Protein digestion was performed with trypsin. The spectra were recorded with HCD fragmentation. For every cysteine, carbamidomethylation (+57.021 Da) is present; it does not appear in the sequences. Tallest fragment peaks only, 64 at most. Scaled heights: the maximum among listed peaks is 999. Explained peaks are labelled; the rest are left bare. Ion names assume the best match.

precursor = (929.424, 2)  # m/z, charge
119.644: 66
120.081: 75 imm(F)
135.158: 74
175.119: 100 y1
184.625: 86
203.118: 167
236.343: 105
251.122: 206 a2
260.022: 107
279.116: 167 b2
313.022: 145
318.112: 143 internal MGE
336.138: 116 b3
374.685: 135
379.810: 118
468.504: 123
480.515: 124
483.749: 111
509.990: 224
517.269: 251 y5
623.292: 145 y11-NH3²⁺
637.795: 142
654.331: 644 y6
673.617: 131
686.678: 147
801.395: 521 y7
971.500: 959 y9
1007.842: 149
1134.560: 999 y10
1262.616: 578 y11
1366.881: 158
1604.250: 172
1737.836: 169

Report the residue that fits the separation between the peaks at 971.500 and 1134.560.
The observed gap, 163.060, agrees with the residue mass of tyrosine (Y), 163.063.

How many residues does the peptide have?
The peptide has 16 residues.

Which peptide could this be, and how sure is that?
FMGEMQYGLFHGEGVR (firm)

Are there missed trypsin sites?
Count: 0.

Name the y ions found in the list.
y1, y5, y6, y7, y9, y10 and y11.

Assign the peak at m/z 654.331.
Assignment for m/z 654.331: y6, i.e. the last 6 residues (HGEGVR), charge 1+.